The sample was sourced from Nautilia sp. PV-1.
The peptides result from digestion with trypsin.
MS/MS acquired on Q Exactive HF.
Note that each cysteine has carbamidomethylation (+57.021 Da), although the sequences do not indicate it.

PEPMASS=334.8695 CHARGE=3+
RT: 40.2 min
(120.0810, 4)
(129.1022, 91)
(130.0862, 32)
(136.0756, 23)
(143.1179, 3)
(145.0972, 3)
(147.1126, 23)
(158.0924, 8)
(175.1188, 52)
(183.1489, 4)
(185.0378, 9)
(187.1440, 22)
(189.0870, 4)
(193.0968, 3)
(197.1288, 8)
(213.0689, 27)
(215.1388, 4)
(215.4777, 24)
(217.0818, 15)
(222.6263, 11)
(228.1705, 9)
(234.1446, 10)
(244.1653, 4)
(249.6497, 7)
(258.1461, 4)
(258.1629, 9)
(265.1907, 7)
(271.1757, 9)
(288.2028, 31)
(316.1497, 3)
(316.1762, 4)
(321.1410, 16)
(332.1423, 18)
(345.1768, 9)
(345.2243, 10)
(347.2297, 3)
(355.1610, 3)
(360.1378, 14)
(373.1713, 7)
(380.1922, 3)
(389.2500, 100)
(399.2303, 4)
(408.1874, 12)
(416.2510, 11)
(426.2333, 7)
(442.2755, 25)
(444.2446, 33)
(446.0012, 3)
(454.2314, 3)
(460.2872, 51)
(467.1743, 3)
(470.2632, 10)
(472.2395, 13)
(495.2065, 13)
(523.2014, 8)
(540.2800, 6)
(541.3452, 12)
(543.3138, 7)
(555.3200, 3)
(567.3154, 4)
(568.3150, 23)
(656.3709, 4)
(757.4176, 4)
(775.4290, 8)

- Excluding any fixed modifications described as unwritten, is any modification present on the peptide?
  Modifications to report: none.

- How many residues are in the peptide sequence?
  Its length is 9 residues.

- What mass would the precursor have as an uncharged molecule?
  By the relation M = (m/z − 1.00728) × 3, M is 1001.587 Da.

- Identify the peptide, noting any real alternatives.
  VKTDVATIR (almost certain, 99%)

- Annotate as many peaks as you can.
  158.0924	y1-17
175.1188	y1
187.1440	TI-28 internal
189.0870	TD-28 internal
197.1288	TI-18 internal
215.1388	TI internal
217.0818	TD internal
222.6263	b4^2
228.1705	b2
271.1757	y2-17
288.2028	y2
316.1497	TDV internal
345.1768	KTD internal
389.2500	y3
416.2510	a4
426.2333	b4-18
442.2755	y4-18
444.2446	b4
460.2872	y4
541.3452	y5-18
543.3138	b5
656.3709	y6-18
757.4176	y7-18
775.4290	y7

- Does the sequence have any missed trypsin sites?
  The peptide has 1, after K2.

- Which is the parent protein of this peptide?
  N-terminal methylation (NAMH_1132, B9LA70, Nautilia profundicola), residues 40 to 48.

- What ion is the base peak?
  For m/z 389.2500, the assignment is y3: the last 3 residues (TIR), charge 1+.